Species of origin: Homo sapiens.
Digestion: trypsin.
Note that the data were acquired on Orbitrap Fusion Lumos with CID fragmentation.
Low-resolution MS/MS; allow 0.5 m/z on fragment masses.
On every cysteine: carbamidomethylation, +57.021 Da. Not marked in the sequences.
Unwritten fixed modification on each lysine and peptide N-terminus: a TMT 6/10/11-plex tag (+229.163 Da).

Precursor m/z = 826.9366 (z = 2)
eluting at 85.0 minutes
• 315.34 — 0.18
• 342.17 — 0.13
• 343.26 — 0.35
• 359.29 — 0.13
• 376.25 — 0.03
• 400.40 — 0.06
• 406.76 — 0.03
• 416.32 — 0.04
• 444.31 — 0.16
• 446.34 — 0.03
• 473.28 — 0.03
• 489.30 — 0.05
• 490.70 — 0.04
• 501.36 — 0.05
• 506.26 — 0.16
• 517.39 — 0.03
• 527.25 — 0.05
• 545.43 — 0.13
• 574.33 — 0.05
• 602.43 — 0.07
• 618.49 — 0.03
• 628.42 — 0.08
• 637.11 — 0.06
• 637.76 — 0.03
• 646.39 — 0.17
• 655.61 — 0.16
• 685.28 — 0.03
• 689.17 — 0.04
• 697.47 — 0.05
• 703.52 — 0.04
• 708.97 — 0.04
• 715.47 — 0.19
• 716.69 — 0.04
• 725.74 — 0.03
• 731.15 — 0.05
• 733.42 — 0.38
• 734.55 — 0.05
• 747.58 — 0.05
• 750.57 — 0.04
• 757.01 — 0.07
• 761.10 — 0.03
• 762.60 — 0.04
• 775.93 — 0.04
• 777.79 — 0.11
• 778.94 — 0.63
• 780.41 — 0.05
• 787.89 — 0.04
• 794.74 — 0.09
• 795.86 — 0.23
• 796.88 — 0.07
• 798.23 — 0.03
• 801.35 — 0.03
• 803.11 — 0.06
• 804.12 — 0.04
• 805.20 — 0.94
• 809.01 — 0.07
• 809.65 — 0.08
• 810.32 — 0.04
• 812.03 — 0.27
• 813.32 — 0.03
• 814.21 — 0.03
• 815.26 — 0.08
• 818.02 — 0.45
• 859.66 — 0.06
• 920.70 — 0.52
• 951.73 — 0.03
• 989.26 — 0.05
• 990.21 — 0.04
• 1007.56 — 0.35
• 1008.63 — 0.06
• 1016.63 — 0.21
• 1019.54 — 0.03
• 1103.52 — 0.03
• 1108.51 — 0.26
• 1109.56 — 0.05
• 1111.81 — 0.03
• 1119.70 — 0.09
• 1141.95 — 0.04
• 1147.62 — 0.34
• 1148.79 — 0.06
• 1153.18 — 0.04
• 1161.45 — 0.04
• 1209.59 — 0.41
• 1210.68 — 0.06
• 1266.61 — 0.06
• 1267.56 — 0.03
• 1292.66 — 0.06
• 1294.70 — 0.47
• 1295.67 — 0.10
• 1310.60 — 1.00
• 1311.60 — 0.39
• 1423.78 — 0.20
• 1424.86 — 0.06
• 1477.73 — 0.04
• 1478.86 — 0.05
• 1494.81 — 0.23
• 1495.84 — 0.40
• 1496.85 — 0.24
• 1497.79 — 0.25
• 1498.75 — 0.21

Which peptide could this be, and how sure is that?
ITTTSPWMFPSR, 99%

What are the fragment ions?
1310.60 [y11], 920.70 [y7], 1294.70 [b9], 818.02 [precursor-H2O 2+], 1209.59 [y10], 1311.60 [y11 M+1], 733.42 [b5], 343.26 [b1], 1007.56 [y8], 1147.62 [b8], 1108.51 [y9], 1016.63 [b7], 715.47 [b5-H2O], 315.34 [a1], 646.39 [b4], 506.26 [y4], 444.31 [b2], 359.29 [y3], 342.17 [y3-NH3], 545.43 [b3], 1295.67 [b9 M+1], 628.42 [b4-H2O], 1148.79 [b8 M+1], 1008.63 [y8 M+1], 1210.68 [y10 M+1], 1292.66 [y11-H2O], 1478.86 [b11], 1109.56 [y9 M+1], 734.55 [b5 M+1], 489.30 [y4-NH3], 416.32 [a2], 618.49 [a4], 517.39 [a3]

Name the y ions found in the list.
y3, y4, y7, y8, y9, y10 and y11.

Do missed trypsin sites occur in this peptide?
None present.